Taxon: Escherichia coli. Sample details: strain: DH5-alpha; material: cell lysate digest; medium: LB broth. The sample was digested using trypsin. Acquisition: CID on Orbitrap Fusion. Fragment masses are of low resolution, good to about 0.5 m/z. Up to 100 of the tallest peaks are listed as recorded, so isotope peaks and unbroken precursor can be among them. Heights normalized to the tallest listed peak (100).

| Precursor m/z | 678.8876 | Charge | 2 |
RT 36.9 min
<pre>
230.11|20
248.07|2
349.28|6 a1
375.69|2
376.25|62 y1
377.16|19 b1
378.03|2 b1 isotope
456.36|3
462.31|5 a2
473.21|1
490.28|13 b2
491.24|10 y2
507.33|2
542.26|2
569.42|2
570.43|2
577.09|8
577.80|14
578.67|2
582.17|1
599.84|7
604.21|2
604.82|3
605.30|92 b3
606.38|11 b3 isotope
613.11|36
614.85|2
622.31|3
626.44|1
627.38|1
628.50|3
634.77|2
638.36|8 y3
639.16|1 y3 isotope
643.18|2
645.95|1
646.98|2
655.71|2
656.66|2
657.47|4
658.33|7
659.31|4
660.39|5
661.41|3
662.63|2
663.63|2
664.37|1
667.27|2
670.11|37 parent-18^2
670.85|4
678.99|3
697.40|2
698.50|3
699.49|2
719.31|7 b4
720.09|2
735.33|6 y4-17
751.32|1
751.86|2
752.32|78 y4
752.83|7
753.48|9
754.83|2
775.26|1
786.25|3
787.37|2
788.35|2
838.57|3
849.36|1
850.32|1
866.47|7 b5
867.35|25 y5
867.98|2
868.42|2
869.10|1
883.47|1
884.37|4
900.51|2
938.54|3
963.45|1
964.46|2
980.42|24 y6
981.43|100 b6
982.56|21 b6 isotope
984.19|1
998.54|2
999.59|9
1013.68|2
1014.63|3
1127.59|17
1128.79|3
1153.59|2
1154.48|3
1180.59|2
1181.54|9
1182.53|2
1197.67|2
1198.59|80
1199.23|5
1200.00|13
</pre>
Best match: [TMT6plex]-FIDNFDK[TMT6plex] - 99%
Molecular formula: C58[13C]8H99N11[15N]2O17 | Precursor error: +8.5 ppm | Cleavages seen: 6 of 6 | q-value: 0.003 | Species: Escherichia coli | Peptide ends: one end was not made by the enzyme | Order taken from the database: none